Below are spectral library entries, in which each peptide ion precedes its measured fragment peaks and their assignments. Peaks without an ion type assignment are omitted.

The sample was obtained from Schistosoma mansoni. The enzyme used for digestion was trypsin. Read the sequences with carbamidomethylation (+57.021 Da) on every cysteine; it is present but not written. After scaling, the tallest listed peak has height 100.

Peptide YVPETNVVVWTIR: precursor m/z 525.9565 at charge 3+
136.076|78.2 [immonium Y]
175.119|33.2 [y1]
187.144|5.9 [internal-TI-CO]
199.108|12.4 [internal-PE-CO]
215.139|6.4 [internal-TI]
227.103|17.7 [internal-PE]
235.144|47.3 [a2]
263.139|4.6 [b2]
288.204|6.4 [y2]
328.151|7.0 [internal-PET]
389.251|17.9 [y3]
442.194|21.4 [internal-PETN]
541.261|32.9 [internal-PETNV]
575.330|50.8 [y4]
640.329|5.3 [internal-PETNVV]
674.398|100.0 [y5]
773.464|50.6 [y6]
872.532|4.6 [y7]
1087.626|17.3 [y9]
Assignment confidence: near certain